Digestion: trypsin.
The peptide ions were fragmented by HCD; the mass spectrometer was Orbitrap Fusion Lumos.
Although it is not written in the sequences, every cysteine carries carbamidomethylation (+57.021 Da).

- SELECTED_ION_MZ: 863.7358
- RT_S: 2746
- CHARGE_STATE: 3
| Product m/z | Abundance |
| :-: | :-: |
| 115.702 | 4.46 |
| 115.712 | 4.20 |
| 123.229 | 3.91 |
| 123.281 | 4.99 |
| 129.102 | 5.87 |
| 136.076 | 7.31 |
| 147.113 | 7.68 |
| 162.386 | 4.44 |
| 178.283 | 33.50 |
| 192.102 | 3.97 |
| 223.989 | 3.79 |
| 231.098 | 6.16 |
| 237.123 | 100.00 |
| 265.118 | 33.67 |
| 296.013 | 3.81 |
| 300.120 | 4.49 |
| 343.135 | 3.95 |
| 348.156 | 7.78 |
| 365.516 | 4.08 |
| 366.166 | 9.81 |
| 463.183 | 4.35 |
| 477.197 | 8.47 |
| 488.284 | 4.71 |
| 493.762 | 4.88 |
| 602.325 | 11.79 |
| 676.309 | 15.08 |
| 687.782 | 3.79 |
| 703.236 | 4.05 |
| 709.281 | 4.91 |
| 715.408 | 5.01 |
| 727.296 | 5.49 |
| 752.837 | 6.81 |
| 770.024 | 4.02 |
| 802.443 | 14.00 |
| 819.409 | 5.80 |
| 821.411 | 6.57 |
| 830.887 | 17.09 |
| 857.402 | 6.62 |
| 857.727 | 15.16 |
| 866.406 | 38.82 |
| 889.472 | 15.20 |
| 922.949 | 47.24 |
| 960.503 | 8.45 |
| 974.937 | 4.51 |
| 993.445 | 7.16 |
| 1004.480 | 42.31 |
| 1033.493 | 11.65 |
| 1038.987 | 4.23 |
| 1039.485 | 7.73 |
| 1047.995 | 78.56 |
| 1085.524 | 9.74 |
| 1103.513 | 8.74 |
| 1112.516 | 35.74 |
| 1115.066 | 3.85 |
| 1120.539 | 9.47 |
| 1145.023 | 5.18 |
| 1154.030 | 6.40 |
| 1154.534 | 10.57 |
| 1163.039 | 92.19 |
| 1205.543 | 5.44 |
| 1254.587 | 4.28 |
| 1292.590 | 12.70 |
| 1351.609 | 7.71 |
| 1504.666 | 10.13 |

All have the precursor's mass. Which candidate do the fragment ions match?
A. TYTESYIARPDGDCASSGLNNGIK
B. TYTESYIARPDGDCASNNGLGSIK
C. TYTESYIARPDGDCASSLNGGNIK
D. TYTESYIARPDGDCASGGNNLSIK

It is C, TYTESYIARPDGDCASSLNGGNIK. b and y ions that find a matching peak: 19 for A, 18 for B, 21 for C and 18 for D.

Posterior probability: 99%
Labelled peaks:
* 129.102 = y(1)-H2O
* 136.076 = imm. Y
* 147.113 = y(1)
* 231.098 = int TE
* 237.123 = a(2)
* 265.118 = b(2)
* 343.135 = int NGGN
* 348.156 = b(3)-H2O
* 366.166 = b(3)
* 477.197 = b(4)-H2O
* 488.284 = y(5)
* 602.325 = y(6)
* 715.408 = y(7)
* 727.296 = b(6)-H2O
* 752.837 = y(15)²⁺
* 802.443 = y(8)
* 830.887 = y(16)²⁺
* 857.402 = y(17)-H2O²⁺
* 857.727 = prec-H2O³⁺
* 866.406 = y(17)²⁺
* 889.472 = y(9)
* 922.949 = y(18)²⁺
* 960.503 = y(10)
* 1004.480 = y(19)²⁺
* 1038.987 = y(20)-H2O²⁺
* 1039.485 = y(20)-NH3²⁺
* 1047.995 = y(20)²⁺
* 1085.524 = b(9)
* 1103.513 = y(11)-NH3
* 1112.516 = y(21)²⁺
* 1120.539 = y(11)
* 1154.030 = y(22)-H2O²⁺
* 1154.534 = y(22)-NH3²⁺
* 1163.039 = y(22)²⁺
* 1292.590 = y(13)
* 1504.666 = y(15)